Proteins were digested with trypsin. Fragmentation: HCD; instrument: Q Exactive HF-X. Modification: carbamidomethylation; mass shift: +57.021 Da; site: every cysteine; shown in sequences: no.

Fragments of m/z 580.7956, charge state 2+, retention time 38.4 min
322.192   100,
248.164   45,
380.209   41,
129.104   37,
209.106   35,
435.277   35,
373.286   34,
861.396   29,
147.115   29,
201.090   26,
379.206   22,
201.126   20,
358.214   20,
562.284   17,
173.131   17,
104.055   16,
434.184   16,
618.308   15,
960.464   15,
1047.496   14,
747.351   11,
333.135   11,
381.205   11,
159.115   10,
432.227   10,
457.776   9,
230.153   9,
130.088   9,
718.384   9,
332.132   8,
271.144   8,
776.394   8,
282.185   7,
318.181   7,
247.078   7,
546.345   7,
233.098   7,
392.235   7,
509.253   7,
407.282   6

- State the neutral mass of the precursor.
  1159.577 Da, where the mass equals 2 times (m/z − 1.00728).

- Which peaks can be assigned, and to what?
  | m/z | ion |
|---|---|
| 147.115 | y1 |
| 318.181 | y3 |
| 432.227 | y4 |
| 618.308 | y5 |
| 747.351 | y6 |
| 861.396 | y7 |
| 960.464 | y8 |
| 1047.496 | y9 |
| 201.126 | b2 |
| 129.104 | y1-H2O |
| 130.088 | y1-NH3 |
| 282.185 | b3-H2O |
| 173.131 | a2 |

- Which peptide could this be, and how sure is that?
  #1 LSVNEWNGNK (99%)

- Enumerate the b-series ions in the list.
  b2.

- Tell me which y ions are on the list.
  y1, y3, y4, y5, y6, y7, y8 and y9.

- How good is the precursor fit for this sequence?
  Theoretical m/z 580.7884; mass error +12.4 ppm.

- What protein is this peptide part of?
  Single-stranded-DNA-specific exonuclease RecJ (recJ, A0AAW9JRD0, Carnobacterium maltaromaticum), residues 544 to 553.